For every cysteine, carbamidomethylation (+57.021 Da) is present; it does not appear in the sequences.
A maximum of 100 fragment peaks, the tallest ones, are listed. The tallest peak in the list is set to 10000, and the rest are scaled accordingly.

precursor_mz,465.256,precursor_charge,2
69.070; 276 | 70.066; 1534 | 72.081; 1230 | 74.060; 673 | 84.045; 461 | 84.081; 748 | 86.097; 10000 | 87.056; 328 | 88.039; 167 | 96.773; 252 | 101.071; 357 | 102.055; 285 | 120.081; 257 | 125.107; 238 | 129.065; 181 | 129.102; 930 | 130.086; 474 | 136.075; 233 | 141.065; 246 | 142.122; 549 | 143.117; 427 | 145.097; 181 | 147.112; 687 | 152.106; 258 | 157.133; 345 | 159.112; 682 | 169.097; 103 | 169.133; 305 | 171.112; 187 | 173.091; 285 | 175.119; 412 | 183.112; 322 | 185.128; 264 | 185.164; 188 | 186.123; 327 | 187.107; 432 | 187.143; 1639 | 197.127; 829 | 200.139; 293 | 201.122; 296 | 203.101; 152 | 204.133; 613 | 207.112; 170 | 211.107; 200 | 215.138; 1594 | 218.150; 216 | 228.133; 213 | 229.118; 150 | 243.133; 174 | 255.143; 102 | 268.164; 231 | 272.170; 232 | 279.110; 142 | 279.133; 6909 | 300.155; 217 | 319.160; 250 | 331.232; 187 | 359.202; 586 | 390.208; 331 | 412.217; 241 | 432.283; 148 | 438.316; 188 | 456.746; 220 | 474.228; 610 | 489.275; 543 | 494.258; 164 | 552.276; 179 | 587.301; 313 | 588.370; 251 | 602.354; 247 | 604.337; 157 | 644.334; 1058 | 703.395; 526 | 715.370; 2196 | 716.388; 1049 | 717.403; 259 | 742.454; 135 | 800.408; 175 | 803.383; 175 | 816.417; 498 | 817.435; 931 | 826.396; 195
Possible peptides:
#1 LTAGLDSPR | 99%
PTMs: none
Molecular formula: C39H68N12O14
Intensity explained: 48%
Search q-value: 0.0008
Precursor neutral mass: 928.497 Da
Identified fragments: 70.066 [Imm-P] | 74.060 [Imm-T] | 86.097 [Imm-L/I] | 88.039 [Imm-D] | 101.071 [AG-CO internal] | 129.065 [AG internal] | 143.117 [GL-CO internal] | 145.097 [TA-CO internal] | 171.112 [GL internal] | 173.091 [TA internal] | 175.119 [y1] | 187.143 [a2] | 197.127 [b2-H2O] | 201.122 [LD-CO internal] | 215.138 [b2] | 229.118 [LD internal] | 255.143 [y2-NH3] | 268.164 [b3-H2O] | 272.170 [y2] | 359.202 [y3] | 474.228 [y4] | 644.334 [y6] | 715.370 [y7] | 816.417 [y8]

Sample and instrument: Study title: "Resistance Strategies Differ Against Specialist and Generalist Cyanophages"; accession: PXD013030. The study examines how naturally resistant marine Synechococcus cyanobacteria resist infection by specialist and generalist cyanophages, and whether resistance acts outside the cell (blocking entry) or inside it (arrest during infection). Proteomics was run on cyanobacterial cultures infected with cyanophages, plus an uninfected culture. Recorded for this sample: organism: Synechococcus; treatment: cyanophage infection. enzyme=trypsin. Setup: Q Exactive, HCD.